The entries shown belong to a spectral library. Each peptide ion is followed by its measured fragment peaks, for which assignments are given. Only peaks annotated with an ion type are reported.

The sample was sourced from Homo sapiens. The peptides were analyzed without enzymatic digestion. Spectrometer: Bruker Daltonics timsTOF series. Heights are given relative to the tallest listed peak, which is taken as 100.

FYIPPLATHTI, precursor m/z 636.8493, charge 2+
283.139 13 a2
311.134 8 b2
352.194 1 y3-H2O
453.245 2 y4-H2O
480.277 4 int PPLAT
520.281 2 int PLATH
542.290 2 y5
617.336 6 int PPLATH
621.332 2 int PLATHT
655.373 2 y6
734.414 3 y7-H2O
752.424 16 y7
831.468 12 y8-H2O
849.478 100 y8
962.560 6 y9
Confidence: 99%

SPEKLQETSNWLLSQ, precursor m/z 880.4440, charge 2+
234.105 4 y2
347.187 9 y3
442.222 6 b4
460.271 13 y4
537.295 5 b5-H2O
555.312 9 b5
646.347 18 y5
650.804 13 b11^2
683.363 13 b6
760.399 5 y6
807.411 5 b14^2
812.408 32 b7
830.414 3 y7-NH3
871.408 11 parent-H2O^2
895.435 5 b8-H2O
913.453 15 b8
930.446 5 y8-H2O
948.476 8 y8
983.481 4 b9-NH3
1000.497 21 b9
1059.522 11 y9-H2O
1077.482 5 y9
1097.504 3 b10-NH3
1114.531 18 b10
1272.603 36 a11
1283.603 12 b11-NH3
1300.615 21 b11
1385.691 16 a12
1395.679 18 b12-H2O
1413.691 46 b12
1429.744 8 y12-NH3
1508.739 17 b13-H2O
1509.769 11 b13-NH3
1526.768 52 b13
1595.791 7 b14-H2O
1596.794 9 b14-NH3
1759.881 100 parent
Confidence: 99%

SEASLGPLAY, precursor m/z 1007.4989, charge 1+
339.196 27 int GPLA
375.140 18 b4
463.252 100 y4
488.232 36 b5
520.268 65 y5
527.249 43 b6-H2O
545.231 31 b6
633.357 29 y6
737.385 11 b8-H2O
755.371 57 b8
791.413 40 y8
808.419 100 b9-H2O
826.429 68 b9
989.471 31 parent-H2O
Confidence: 99%

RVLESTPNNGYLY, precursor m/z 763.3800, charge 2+
295.163 6 y2
458.213 1 y3
470.302 2 a4
497.748 2 b9-NH3^2
498.296 6 b4
525.762 4 b10-H2O^2
546.220 3 int PNNGY
629.284 3 y5
658.384 3 a6
664.340 2 b12-NH3^2
668.371 5 b6-H2O
686.378 54 b6
743.320 1 y6
754.378 1 parent-H2O^2
840.384 18 y7
897.467 8 b8
941.426 2 y8
1011.520 20 b9
1040.538 2 a10
1051.513 18 b10-NH3
1068.538 100 b10
1139.503 1 y10-H2O
1203.605 6 a11
1213.588 14 b11-H2O
1214.572 6 b11-NH3
1231.598 82 b11
1344.687 14 b12
Confidence: 99%